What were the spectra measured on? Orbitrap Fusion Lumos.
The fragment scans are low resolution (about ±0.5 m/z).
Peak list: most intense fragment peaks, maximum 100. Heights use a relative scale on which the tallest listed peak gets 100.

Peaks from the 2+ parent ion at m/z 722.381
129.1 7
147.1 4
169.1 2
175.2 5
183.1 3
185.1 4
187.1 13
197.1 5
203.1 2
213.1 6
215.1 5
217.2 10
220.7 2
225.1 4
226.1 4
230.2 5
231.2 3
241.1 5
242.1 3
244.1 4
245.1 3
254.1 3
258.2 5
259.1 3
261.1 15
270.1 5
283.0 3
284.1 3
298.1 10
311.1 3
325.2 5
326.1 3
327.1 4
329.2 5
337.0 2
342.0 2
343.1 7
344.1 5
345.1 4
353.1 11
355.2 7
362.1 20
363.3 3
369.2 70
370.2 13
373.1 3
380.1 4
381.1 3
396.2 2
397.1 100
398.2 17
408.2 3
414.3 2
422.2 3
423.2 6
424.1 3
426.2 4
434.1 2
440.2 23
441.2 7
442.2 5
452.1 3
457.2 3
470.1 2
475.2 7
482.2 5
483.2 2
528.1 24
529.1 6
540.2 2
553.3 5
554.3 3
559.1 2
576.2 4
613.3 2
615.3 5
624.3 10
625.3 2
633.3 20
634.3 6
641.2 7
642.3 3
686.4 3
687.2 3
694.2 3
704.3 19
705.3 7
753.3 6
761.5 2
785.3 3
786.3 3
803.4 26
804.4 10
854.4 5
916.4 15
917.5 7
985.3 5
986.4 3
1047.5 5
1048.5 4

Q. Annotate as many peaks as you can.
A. y1 = 147.1, y2 = 261.1, y3 = 362.1, y4 = 475.2, y5 = 576.2, y6 = 633.3, y7 = 704.3, y7^2 = 353.1, y8 = 803.4, y9 = 916.4, y10 = 1047.5, b3 = 298.1, b4 = 397.1, b5 = 528.1, b6 = 641.2, y1-18 = 129.1, y2-17 = 244.1, y4-18 = 457.2, y6-18 = 615.3, y7-18 = 686.4, b4-17 = 380.1, b6-17 = 624.3, a3 = 270.1, a4 = 369.2, a6 = 613.3, y3 isotope = 363.3, b4 isotope = 398.2, b5 isotope = 529.1, b6-17 isotope = 625.3, y6 isotope = 634.3, b6 isotope = 642.3, y7 isotope = 705.3, y8 isotope = 804.4, y9 isotope = 917.5

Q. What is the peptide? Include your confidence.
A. (-17.03)-QADVMIVAGTLTNK
Match confidence: 99%